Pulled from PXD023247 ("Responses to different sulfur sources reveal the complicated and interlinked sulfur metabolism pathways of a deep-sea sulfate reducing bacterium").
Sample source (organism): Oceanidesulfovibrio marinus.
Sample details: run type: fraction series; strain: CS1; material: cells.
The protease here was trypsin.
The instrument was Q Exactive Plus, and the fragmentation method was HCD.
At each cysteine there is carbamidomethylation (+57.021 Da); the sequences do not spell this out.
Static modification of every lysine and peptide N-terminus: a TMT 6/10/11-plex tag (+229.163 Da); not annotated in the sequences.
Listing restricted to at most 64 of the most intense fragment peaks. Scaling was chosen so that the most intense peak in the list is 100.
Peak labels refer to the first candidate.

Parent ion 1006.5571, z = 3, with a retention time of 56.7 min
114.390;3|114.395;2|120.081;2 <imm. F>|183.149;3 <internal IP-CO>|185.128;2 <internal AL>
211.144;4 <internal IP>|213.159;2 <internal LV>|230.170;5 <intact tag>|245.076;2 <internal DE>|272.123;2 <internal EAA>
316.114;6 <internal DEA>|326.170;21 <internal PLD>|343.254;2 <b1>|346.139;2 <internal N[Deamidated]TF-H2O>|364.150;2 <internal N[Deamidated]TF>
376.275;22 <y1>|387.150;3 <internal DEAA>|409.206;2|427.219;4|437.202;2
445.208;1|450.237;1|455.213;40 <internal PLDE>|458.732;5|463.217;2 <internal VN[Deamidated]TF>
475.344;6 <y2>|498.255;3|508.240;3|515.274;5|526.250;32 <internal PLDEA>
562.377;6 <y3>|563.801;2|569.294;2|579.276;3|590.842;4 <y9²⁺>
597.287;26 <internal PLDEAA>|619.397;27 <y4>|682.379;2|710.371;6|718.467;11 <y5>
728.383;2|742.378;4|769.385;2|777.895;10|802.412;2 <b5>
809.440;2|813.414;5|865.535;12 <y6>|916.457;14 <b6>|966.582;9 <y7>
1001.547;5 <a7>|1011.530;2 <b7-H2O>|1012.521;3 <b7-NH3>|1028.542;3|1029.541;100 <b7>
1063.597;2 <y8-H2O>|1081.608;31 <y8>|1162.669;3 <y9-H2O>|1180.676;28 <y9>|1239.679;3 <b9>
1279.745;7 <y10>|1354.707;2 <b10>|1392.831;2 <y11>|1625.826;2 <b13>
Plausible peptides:
  LSEENNIPLDEAALVVN[Deamidated]TFVGSVK [confident]
Molecular formula: C129[13C]8H223N29[15N]2O44 | Calculated mass: 3016.6374 Da | Error: +4.0 ppm | Explained intensity: 86% | Bonds covered: 17 of 23 | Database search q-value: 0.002 | Protein match: Integration host factor subunit beta (DQK91_20845, A0A6P1ZEJ2) | Order taken from the database: S2-N5, P8-L9, E11-A13